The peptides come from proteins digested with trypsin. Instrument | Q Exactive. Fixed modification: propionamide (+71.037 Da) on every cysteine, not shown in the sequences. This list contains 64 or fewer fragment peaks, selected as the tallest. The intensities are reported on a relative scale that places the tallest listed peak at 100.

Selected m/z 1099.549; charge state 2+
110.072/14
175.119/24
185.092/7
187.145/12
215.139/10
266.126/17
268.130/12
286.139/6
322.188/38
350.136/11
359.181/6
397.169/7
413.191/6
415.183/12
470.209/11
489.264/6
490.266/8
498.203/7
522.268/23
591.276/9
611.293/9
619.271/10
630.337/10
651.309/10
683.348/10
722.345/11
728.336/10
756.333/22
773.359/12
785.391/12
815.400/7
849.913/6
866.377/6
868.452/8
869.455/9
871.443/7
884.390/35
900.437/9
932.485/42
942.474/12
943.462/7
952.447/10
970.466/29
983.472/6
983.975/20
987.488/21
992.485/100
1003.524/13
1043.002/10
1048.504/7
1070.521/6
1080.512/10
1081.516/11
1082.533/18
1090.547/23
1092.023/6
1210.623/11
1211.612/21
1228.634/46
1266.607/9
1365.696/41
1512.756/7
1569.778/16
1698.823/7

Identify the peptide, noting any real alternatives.
LTPSTEGFHQPAPLAEAEFR
P(correct): 0.99

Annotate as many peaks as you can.
mz,ion
992.485,y18(2+)
1228.634,y11
932.485,y8
1365.696,y12
322.188,y2
970.466,b9
175.119,y1
522.268,y4
1090.547,precursor-H2O(2+)
1211.612,y11-NH3
983.975,y18-NH3(2+)
266.126,int(HQ)
1569.778,y14
110.072,H immonium
1003.524,y9
785.391,y14(2+)
415.183,int(PSTE)
268.130,int(TPS-H2O)
942.474,a9
187.145,a2
722.345,y6
1081.516,b10-H2O iso1
1210.623,y11-H2O
1080.512,b10-H2O
651.309,y5
215.139,b2
1043.002,y19(2+)
683.348,y12(2+)
952.447,b9-H2O
619.271,int(PSTEGF)
900.437,y16(2+)
1266.607,b12
815.400,b8-H2O
1512.756,y13
185.092,int(PS)
1698.823,y15
413.191,int(FHQ)
983.472,y18-H2O(2+)
849.913,y15(2+)
286.139,int(TPS)